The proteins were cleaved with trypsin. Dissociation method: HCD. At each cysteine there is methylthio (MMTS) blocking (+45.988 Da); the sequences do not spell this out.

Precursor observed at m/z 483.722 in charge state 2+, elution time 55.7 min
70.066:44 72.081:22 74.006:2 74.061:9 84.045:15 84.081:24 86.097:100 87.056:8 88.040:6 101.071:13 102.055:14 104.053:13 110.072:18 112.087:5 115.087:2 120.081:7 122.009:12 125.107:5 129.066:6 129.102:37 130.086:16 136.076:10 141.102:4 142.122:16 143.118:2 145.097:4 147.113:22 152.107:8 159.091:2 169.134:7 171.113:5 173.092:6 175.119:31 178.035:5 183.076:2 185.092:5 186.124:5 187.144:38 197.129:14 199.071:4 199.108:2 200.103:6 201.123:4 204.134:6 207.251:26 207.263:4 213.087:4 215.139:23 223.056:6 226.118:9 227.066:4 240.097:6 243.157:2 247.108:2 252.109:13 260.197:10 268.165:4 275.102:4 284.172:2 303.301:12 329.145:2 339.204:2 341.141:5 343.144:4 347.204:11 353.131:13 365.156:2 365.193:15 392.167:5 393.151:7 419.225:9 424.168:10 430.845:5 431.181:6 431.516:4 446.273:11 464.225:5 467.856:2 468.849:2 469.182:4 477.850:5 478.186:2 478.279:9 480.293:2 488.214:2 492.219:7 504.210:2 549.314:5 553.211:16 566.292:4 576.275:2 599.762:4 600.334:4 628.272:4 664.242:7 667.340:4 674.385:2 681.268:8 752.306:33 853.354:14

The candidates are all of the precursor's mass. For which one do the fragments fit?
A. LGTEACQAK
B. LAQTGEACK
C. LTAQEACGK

C, namely LTAQEACGK.

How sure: 0.99
Fragment annotation:
- imm. T, 74.06
- imm. E-H2O, 84.05
- imm. K-NH3, 84.08
- imm. L/I, 86.10
- imm. Q, 101.07
- imm. E, 102.06
- y1-H2O, 129.10
- y1-NH3, 130.09
- y1, 147.11
- y2-H2O, 186.12
- a2, 187.14
- b2-H2O, 197.13
- y2, 204.13
- b2, 215.14
- b3-H2O, 268.17
- internal AQE, 329.15
- y6 2+, 341.14
- y3, 353.13
- y4, 424.17
- y5, 553.21
- y6-NH3, 664.24
- y6, 681.27
- y7, 752.31
- y8, 853.35